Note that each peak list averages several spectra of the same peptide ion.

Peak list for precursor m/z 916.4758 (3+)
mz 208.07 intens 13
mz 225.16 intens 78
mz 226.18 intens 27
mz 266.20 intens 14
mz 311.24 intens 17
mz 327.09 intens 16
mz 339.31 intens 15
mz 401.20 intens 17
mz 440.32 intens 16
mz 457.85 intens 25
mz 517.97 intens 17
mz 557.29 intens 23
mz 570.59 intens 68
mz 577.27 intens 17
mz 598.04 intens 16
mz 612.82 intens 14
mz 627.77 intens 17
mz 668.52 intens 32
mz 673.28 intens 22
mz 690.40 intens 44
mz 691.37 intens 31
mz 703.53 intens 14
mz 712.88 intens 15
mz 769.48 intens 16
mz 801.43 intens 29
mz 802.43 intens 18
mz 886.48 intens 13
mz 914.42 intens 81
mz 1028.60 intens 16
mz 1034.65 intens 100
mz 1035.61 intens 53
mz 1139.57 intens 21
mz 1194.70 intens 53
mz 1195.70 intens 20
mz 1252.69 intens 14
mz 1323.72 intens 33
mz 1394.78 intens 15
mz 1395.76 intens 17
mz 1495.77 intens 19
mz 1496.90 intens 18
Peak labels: y2 266.20, y9 1034.65, y9++ 517.97, y10 1194.70, y10++ 598.04, y11 1323.72, y12 1394.78, y13 1495.77, b2 225.16, b6 673.28, b7 801.43, b7++ 401.20, b8 914.42, b8++ 457.85, b11 1139.57, b11++ 570.59, b12 1252.69, b14++ 712.88, b2-NH3 208.07, b13-H2O++ 668.52, a8 886.48, b7 13C 802.43, y9 13C 1035.61, y10 13C 1195.70, y13 13C 1496.90
Likeliest peptide: SHPVDHQLPAGITAEC[+57.0215]PTQTEIVL[+6.0201]K (confidence 90%)
Modified residues: carbamidomethylation on C16 and a heavy SILAC label on L24; Chemical formula: C113[13C]6H193N33O39S; Matched intensity: 73%; Backbone bonds with an ion: 11 of 24; Protein's organism: Escherichia coli

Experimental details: Sampled organism(s): Escherichia coli. Precursors were fragmented using HCD. Expect fragment mass errors of up to 0.5 m/z.